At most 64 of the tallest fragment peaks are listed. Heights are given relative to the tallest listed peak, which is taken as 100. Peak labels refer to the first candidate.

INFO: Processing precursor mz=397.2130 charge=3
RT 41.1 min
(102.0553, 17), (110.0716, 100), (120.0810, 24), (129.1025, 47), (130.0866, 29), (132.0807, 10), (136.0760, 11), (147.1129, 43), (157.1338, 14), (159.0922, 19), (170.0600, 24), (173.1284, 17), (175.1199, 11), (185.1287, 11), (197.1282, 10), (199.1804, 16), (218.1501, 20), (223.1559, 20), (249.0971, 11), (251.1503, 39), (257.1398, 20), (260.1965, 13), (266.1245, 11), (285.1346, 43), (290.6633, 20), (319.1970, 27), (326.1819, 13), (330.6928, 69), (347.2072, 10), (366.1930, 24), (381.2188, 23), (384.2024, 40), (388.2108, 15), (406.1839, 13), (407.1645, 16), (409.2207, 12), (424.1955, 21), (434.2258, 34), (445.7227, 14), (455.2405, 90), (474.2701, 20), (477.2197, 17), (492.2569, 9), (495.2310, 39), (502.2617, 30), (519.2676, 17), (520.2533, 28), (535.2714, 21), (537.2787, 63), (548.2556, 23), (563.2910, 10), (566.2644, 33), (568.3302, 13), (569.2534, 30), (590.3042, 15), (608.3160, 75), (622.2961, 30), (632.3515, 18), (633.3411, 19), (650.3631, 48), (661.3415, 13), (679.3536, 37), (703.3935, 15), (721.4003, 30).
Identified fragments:
m/z 147.1129: y(1)
m/z 218.1501: y(2)
m/z 319.1970: y(3)
m/z 434.2258: y(4)
m/z 535.2714: y(5)
m/z 622.2961: y(6)
m/z 285.1346: b(2)
m/z 384.2024: b(3)
m/z 455.2405: b(4)
m/z 568.3302: b(5)
m/z 129.1025: y(1)-H2O
m/z 130.0866: y(1)-NH3
m/z 366.1930: b(3)-H2O
m/z 257.1398: a(2)
m/z 110.0716: H immonium
m/z 120.0810: F immonium
Shortlist: {"HFVALSTN[Deamidated]TAK": "99%"}
PTMs: deamidation on N8; Calculated monoisotopic mass: 1188.6139 Da; Mass error: +2.8 ppm; Share of listed intensity explained: 36%; Backbone bonds with an ion: 9 of 10; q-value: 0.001; Precursor neutral mass: 1188.617 Da

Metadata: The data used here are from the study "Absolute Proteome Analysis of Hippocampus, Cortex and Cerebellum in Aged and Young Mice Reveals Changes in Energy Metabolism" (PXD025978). Derived from Mus musculus. Conditions of this sample: strain: C57BL/10J; extract: SDS lysate, MED FASP LysC and trypsin digest. Peptides were produced with trypsin as the protease. Fragment spectra were generated by HCD and measured on Q Exactive HF.